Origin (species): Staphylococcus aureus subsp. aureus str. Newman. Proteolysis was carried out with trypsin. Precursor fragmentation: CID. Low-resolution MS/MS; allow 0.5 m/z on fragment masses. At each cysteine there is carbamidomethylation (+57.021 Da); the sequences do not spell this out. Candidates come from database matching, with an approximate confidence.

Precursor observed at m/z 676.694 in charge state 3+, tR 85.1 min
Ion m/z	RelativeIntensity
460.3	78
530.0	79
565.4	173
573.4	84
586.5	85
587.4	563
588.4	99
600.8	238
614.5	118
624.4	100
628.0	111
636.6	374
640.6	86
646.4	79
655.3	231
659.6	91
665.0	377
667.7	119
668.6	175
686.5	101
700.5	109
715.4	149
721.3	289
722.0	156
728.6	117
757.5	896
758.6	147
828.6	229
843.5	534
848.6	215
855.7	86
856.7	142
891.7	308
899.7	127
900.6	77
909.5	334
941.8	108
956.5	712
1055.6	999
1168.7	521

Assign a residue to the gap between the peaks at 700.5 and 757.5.
Between the peaks lies a gap of 57.0, matching glycine (G), for which the residue mass is 57.0.

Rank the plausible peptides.
  M(ox)VNVILDKEAAAGLPEDVK: 0.99

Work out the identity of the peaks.
460.3 b4, 530.0 b9 2+, 565.4 b10 2+, 573.4 b5, 587.4 y5, 588.4 y5 isotope, 600.8 b11 2+, 614.5 y12 2+, 636.6 b12 2+, 665.0 b13 2+, 668.6 b6-H2O, 686.5 b6, 700.5 y6, 721.3 b14 2+, 728.6 y14 2+, 757.5 y7, 758.6 y7 isotope, 828.6 y8, 891.7 y17 2+, 899.7 y9, 900.6 y9 isotope, 941.8 b18 2+

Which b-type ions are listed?
b4, b5, b6, b9, b10, b11, b12, b13, b14 and b18.